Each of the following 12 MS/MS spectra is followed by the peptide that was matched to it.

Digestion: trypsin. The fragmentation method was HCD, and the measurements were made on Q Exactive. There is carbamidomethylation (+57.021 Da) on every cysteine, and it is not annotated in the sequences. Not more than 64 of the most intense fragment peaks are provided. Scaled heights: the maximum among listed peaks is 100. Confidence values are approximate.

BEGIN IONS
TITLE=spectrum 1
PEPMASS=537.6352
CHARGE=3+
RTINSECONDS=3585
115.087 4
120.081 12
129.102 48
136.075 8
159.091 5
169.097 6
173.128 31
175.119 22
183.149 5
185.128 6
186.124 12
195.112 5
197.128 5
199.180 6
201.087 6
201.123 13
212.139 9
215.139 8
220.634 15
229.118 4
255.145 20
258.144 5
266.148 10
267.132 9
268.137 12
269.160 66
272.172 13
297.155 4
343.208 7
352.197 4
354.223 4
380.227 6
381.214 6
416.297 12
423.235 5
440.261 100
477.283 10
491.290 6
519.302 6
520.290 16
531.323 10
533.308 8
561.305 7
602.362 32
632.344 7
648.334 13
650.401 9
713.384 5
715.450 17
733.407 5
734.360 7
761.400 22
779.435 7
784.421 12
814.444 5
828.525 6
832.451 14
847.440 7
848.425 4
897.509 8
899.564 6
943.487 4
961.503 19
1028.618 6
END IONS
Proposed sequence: SLGKFDLAEIPPAPR - confident, 99%
Elemental formula: C74H119N19O21 | Mass error: +0.6 ppm | Share of listed intensity explained: 58% | Backbone bonds with an ion: 12 of 14 | Neutral mass: 1609.884 Da | Residues the ladder does not order: S1-L2, K4-F5
Interpreted peaks: 175.119 (y1); 272.172 (y2); 343.208 (y3); 440.261 (y4); 220.634 (y4^2+); 269.160 (y5^2+); 650.401 (y6); 779.435 (y7); 201.123 (b2); 258.144 (b3); 533.308 (b5); 648.334 (b6); 381.214 (b7^2+); 832.451 (b8); 961.503 (b9); 255.145 (y2-NH3); 423.235 (y4-NH3); 520.290 (y5-NH3); 814.444 (b8-H2O); 943.487 (b9-H2O); 173.128 (a2); 169.097 (int. PA); 185.128 (int. LA); 186.124 (int. GK); 195.112 (int. PP); 201.087 (int. AE); 229.118 (int. DL); 266.148 (int. PPA); 120.081 (F immonium)

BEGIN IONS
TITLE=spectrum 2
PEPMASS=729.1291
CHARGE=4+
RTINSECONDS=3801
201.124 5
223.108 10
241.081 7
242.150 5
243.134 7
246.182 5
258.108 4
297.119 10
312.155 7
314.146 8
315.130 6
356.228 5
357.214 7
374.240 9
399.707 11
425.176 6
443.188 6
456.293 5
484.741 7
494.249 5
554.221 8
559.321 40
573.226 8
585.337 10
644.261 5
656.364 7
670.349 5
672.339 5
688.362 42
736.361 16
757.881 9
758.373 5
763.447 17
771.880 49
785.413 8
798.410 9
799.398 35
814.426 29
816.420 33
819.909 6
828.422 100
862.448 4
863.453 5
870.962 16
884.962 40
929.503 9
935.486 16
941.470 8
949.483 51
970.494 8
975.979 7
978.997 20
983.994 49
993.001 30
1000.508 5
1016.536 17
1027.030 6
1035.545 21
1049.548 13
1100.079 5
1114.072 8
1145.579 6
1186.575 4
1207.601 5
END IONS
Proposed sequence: RSVLEAENSAEREALLESLQEGQQVK - confident, 99%
Elemental formula: C121H205N37O46 | Mass error: +1.1 ppm | Share of listed intensity explained: 72% | Backbone bonds with an ion: 15 of 25 | Neutral mass: 2912.487 Da | Residues the ladder does not order: R1-L4, A6-E7, N8-E11, R12-E13, G22-Q23, V25-K26
Interpreted peaks: 246.182 (y2); 374.240 (y3); 559.321 (y5); 688.362 (y6); 816.420 (y7); 929.503 (y8); 1016.536 (y9); 1145.579 (y10); 456.293 (b4); 585.337 (b5); 785.413 (b7); 1186.575 (b11); 736.361 (b13^2+); 771.880 (b14^2+); 828.422 (b15^2+); 884.962 (b16^2+); 949.483 (b17^2+); 993.001 (b18^2+); 1049.548 (b19^2+); 356.228 (y3-H2O); 357.214 (y3-NH3); 670.349 (y6-H2O); 798.410 (y7-H2O); 799.398 (y7-NH3); 399.707 (y7-H2O^2+); 484.741 (b9-H2O^2+); 819.909 (b15-NH3^2+); 983.994 (b18-H2O^2+); 201.124 (int. SL); 242.150 (int. LQ); 243.134 (int. LE); 258.108 (int. QE); 297.119 (int. AEN-H2O); 314.146 (int. GQQ); 315.130 (int. AEN); 443.188 (int. QEGQ)

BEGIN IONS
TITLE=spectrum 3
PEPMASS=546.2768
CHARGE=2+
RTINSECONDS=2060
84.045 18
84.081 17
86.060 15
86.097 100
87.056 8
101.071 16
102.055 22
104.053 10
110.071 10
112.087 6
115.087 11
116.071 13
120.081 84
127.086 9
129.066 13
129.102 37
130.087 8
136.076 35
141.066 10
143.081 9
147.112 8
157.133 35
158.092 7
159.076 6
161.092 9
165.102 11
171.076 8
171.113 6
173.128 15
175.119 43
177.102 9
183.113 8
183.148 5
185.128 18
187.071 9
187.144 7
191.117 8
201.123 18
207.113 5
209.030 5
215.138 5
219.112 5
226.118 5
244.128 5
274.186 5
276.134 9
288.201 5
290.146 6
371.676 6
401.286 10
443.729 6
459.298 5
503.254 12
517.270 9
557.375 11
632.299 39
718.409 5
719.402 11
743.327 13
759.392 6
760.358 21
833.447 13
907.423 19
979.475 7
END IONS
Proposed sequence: ALFQEQAER - confident, 99%
Elemental formula: C47H74N14O16 | Mass error: -1.5 ppm | Share of listed intensity explained: 50% | Backbone bonds with an ion: 5 of 8 | Neutral mass: 1090.539 Da | Residues the ladder does not order: A1-L2, Q6-E8
Interpreted peaks: 175.119 (y1); 503.254 (y4); 632.299 (y5); 760.358 (y6); 907.423 (y7); 185.128 (b2); 158.092 (y1-NH3); 743.327 (y6-NH3); 371.676 (y6-H2O^2+); 157.133 (a2); 276.134 (int. FQ); 84.045 (E-H2O immonium); 86.097 (L/I immonium); 101.071 (Q immonium); 102.055 (E immonium); 112.087 (R-NH3 immonium); 120.081 (F immonium)

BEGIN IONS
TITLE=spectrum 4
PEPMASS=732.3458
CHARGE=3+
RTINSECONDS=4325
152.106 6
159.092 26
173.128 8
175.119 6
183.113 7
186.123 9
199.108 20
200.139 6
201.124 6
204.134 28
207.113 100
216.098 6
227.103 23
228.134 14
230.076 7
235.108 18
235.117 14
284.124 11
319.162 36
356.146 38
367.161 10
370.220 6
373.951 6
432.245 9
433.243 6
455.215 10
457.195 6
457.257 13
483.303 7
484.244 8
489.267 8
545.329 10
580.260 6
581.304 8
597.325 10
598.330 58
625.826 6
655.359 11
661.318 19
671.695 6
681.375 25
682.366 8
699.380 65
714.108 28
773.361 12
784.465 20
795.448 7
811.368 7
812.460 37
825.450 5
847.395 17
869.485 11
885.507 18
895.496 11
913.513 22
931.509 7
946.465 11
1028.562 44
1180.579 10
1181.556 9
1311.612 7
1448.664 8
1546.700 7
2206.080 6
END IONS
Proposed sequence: SFINSTPHMSFVWGDDNIK - confident, 99%
Elemental formula: C99H143N25O30S | Mass error: +0.1 ppm | Share of listed intensity explained: 22% | Backbone bonds with an ion: 8 of 18 | Neutral mass: 2194.016 Da | Residues the ladder does not order: S1-F2, I3-T6, M9-F11, G14-D15, D16-K19
Interpreted peaks: 489.267 (y4); 661.318 (y6); 847.395 (y7); 946.465 (y8); 1311.612 (y11); 1448.664 (y12); 773.361 (y13^2+); 235.108 (b2); 207.113 (a2); 159.092 (W immonium)

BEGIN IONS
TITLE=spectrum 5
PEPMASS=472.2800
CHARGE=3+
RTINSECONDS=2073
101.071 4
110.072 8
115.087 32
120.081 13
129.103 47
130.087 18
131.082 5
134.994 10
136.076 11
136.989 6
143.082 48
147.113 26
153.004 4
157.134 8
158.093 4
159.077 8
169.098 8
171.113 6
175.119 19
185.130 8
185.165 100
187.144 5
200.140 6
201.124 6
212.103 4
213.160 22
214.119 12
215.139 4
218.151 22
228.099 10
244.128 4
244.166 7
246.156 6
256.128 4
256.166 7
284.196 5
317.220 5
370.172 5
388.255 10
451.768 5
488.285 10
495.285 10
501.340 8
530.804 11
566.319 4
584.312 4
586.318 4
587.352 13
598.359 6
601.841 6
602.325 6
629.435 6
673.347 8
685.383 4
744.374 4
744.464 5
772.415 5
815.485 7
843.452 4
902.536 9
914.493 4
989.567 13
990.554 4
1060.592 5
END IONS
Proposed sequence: VIAAASSADKLAVAK - confident, 99%
Elemental formula: C62H111N17O20 | Mass error: -0.7 ppm | Share of listed intensity explained: 71% | Backbone bonds with an ion: 13 of 14 | Neutral mass: 1413.818 Da | Residues the ladder does not order: V1-I2
Interpreted peaks: 147.113 (y1); 218.151 (y2); 317.220 (y3); 388.255 (y4); 501.340 (y5); 629.435 (y6); 744.464 (y7); 815.485 (y8); 902.536 (y9); 451.768 (y9^2+); 989.567 (y10); 495.285 (y10^2+); 1060.592 (y11); 530.804 (y11^2+); 566.319 (y12^2+); 601.841 (y13^2+); 213.160 (b2); 284.196 (b3); 914.493 (b10); 129.103 (y1-H2O); 130.087 (y1-NH3); 200.140 (y2-H2O); 201.124 (y2-NH3); 185.165 (a2); 115.087 (int. AA-CO); 131.082 (int. AS-CO); 143.082 (int. AA); 157.134 (int. IA-CO); 159.077 (int. AS); 171.113 (int. AV); 185.130 (int. IA); 214.119 (int. AAA); 244.128 (int. DK); 256.166 (int. IAA)

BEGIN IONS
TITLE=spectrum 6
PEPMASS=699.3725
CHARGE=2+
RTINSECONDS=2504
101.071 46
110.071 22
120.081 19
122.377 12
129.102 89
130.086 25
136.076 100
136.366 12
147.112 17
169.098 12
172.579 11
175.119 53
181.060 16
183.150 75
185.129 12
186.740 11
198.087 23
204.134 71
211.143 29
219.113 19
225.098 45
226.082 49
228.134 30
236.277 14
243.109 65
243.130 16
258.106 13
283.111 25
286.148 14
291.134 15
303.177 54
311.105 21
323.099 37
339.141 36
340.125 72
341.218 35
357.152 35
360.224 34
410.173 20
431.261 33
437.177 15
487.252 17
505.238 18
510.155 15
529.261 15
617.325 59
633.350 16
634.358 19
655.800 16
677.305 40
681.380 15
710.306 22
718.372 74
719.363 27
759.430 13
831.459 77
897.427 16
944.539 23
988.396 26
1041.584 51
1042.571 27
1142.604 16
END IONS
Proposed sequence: QNNPILTGEAGVGK - confident, 99%
Elemental formula: C59H100N18O21 | Mass error: -0.4 ppm | Share of listed intensity explained: 54% | Backbone bonds with an ion: 10 of 13 | Neutral mass: 1396.730 Da | Residues the ladder does not order: Q1-N2, G8-E9, G11-V12
Interpreted peaks: 147.112 (y1); 204.134 (y2); 360.224 (y4); 431.261 (y5); 617.325 (y7); 718.372 (y8); 831.459 (y9); 944.539 (y10); 1041.584 (y11); 243.109 (b2); 357.152 (b3); 129.102 (y1-H2O); 130.086 (y1-NH3); 225.098 (b2-H2O); 226.082 (b2-NH3); 339.141 (b3-H2O); 340.125 (b3-NH3); 437.177 (b4-NH3); 101.071 (a1); 183.150 (int. PI-CO); 211.143 (int. PI); 228.134 (int. AGV); 258.106 (int. GEA)

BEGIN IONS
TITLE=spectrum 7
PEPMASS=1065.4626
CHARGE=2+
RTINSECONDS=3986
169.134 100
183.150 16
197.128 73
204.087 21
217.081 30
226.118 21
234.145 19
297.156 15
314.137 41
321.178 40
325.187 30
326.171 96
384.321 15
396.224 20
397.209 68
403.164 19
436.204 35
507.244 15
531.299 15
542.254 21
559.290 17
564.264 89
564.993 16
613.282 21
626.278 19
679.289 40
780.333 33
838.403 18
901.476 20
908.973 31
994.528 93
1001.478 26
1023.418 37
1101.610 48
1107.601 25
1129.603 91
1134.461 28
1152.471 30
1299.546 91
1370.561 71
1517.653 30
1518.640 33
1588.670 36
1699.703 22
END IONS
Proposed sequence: TDPVEAFAFEENTDGADSSK - confident, 99%
Elemental formula: C90H132N22O38 | Mass error: +1.6 ppm | Share of listed intensity explained: 64% | Backbone bonds with an ion: 15 of 19 | Neutral mass: 2128.911 Da | Residues the ladder does not order: T1-D2, V4-E5, E11-N12, S19-K20
Interpreted peaks: 234.145 (y2); 321.178 (y3); 436.204 (y4); 507.244 (y5); 564.264 (y6); 679.289 (y7); 780.333 (y8); 1023.418 (y10); 1152.471 (y11); 1299.546 (y12); 1370.561 (y13); 1517.653 (y14); 1588.670 (y15); 217.081 (b2); 314.137 (b3); 542.254 (b5); 613.282 (b6); 1134.461 (y11-H2O); 1699.703 (y16-H2O); 169.134 (int. PV-CO); 197.128 (int. PV); 326.171 (int. PVE); 397.209 (int. PVEA)

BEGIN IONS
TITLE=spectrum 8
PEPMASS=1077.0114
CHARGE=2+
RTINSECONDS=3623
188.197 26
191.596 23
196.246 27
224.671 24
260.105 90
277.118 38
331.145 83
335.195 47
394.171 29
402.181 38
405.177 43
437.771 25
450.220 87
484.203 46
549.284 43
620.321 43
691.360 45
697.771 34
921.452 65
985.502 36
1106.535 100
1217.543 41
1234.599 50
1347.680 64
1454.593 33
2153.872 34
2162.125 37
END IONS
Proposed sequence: MQAAFEQLQGQTEAAVDTSK - confident, 99%
Elemental formula: C90H145N25O34S | Mass error: -1.1 ppm | Share of listed intensity explained: 70% | Backbone bonds with an ion: 12 of 19 | Neutral mass: 2152.008 Da | Residues the ladder does not order: M1-Q2, F5-Q7, G10-Q11, T12-E13, T18-K20
Interpreted peaks: 335.195 (y3); 450.220 (y4); 549.284 (y5); 620.321 (y6); 691.360 (y7); 921.452 (y9); 1106.535 (y11); 1234.599 (y12); 1347.680 (y13); 260.105 (b2); 331.145 (b3); 402.181 (b4); 1217.543 (y12-NH3); 277.118 (int. FE); 405.177 (int. FEQ)

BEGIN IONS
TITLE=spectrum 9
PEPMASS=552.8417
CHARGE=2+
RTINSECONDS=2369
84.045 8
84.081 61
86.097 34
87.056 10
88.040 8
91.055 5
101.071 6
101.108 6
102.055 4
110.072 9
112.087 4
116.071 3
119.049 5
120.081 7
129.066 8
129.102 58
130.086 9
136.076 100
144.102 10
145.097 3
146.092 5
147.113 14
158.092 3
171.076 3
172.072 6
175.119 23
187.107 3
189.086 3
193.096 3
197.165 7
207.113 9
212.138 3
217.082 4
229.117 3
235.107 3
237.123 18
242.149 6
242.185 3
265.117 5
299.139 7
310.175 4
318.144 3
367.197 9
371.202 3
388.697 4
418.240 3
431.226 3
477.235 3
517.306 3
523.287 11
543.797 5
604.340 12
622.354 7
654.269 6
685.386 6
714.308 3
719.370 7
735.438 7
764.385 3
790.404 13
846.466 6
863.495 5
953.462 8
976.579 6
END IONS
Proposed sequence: KLQLVGVGYK - confident, 99%
Elemental formula: C52H89N13O13 | Mass error: -1.3 ppm | Share of listed intensity explained: 56% | Backbone bonds with an ion: 8 of 9 | Neutral mass: 1103.669 Da | Residues the ladder does not order: G6-V7
Interpreted peaks: 147.113 (y1); 310.175 (y2); 367.197 (y3); 523.287 (y5); 622.354 (y6); 735.438 (y7); 863.495 (y8); 976.579 (y9); 242.185 (b2); 129.102 (y1-H2O); 130.086 (y1-NH3); 846.466 (y8-NH3); 101.108 (a1); 84.045 (Q-NH3 immonium); 84.081 (K-NH3 immonium); 86.097 (L/I immonium); 101.071 (Q immonium); 136.076 (Y immonium)

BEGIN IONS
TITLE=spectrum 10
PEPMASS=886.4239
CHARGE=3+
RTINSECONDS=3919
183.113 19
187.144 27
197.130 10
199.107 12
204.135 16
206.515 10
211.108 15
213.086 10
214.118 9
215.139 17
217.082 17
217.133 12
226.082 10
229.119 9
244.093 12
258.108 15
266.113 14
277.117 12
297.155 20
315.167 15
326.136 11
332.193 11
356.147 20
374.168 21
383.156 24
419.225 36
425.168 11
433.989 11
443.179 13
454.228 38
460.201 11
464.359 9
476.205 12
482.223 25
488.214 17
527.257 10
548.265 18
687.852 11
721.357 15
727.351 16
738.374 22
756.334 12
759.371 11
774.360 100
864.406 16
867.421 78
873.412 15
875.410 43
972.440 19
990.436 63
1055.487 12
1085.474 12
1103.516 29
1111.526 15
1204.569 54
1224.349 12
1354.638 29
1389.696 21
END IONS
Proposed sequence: [Gln->pyro-Glu]-QVDGVKQEPFENVTIDTPEESQGK - confident, 99%
Elemental formula: C114H177N29O44 | Mass error: -0.2 ppm | Share of listed intensity explained: 81% | Backbone bonds with an ion: 17 of 23 | Neutral mass: 2656.250 Da | Residues the ladder does not order: Q1-V2, K6-Q7, P9-F10, E11-N12, P18-E19, G23-K24
Interpreted peaks: 204.135 (y2); 332.193 (y3); 419.225 (y4); 548.265 (y5); 774.360 (y7); 875.410 (y8); 990.436 (y9); 1103.516 (y10); 1204.569 (y11); 211.108 (b2); 326.136 (b3); 383.156 (b4); 482.223 (b5); 738.374 (b7); 867.421 (b8); 1111.526 (b10); 1354.638 (b12); 727.351 (b13^2+); 1055.487 (b19^2+); 315.167 (y3-NH3); 972.440 (y9-H2O); 297.155 (b6-NH3^2+); 721.357 (b7-NH3); 183.113 (a2); 454.228 (a5); 187.144 (int. TI-CO); 197.130 (int. TI-H2O); 199.107 (int. TP); 214.118 (int. NV); 215.139 (int. TI); 217.082 (int. DT); 226.082 (int. EN-H2O); 229.119 (int. ID); 244.093 (int. EN); 258.108 (int. QE); 277.117 (int. FE); 356.147 (int. PEE); 374.168 (int. EPF); 443.179 (int. DTPE); 488.214 (int. PFEN)

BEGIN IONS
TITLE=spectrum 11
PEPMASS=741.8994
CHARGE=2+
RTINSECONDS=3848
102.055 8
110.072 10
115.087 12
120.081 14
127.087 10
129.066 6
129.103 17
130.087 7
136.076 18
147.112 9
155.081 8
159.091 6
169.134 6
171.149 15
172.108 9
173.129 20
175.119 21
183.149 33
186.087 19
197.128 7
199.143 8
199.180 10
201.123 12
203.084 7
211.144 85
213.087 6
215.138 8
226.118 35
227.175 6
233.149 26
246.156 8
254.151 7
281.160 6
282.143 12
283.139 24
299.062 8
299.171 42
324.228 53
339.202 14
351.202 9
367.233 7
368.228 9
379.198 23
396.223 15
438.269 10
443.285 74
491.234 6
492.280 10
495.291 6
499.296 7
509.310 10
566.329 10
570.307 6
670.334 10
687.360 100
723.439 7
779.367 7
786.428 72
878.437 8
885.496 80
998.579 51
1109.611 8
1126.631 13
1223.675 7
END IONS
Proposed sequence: MAGPQLVVPVMNAR - confident, 99%
Elemental formula: C64H111N19O17S2 | Mass error: -0.3 ppm | Share of listed intensity explained: 39% | Backbone bonds with an ion: 9 of 13 | Neutral mass: 1481.784 Da | Residues the ladder does not order: M1-A2, G3-P4, P9-V10, M11-N12
Interpreted peaks: 175.119 (y1); 246.156 (y2); 491.234 (y4); 687.360 (y6); 786.428 (y7); 885.496 (y8); 998.579 (y9); 1126.631 (y10); 203.084 (b2); 670.334 (y6-NH3); 1109.611 (y10-NH3); 226.118 (int. AGP); 283.139 (int. GPQ); 339.202 (int. PQL); 396.223 (int. GPQL); 438.269 (int. PQLV)

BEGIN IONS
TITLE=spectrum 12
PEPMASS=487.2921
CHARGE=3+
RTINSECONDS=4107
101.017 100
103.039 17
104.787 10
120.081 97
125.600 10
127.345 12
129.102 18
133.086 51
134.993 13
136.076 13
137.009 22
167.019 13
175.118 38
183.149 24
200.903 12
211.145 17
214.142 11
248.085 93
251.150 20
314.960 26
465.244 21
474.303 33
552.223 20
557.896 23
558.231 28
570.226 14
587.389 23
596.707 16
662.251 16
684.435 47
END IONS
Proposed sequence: LHVDPTLPLSVLR - confident, 99%
Elemental formula: C67H114N18O18 | Mass error: -0.9 ppm | Share of listed intensity explained: 21% | Backbone bonds with an ion: 6 of 12 | Neutral mass: 1458.854 Da | Residues the ladder does not order: L1-H2, V3-D4, P5-L7, S10-L12
Interpreted peaks: 175.118 (y1); 474.303 (y4); 587.389 (y5); 684.435 (y6); 251.150 (b2); 465.244 (b4)